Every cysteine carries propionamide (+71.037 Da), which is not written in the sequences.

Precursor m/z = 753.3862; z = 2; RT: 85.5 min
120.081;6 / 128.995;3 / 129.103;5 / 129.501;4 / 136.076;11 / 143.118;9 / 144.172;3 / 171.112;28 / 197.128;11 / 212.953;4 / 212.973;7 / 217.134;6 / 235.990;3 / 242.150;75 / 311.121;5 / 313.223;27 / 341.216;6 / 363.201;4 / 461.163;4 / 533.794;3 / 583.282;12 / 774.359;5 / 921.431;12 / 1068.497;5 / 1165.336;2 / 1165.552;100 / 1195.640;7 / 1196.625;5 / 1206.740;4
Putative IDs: none found

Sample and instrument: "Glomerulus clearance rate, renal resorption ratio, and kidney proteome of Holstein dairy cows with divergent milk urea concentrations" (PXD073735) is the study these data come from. Sample organism: Bos taurus. The sample: strain: German Holstein; material: kidney cortex and medulla; medium: total mixed ration, 15% crude protein. Protein digestion was performed with trypsin. Measured on Q Exactive HF.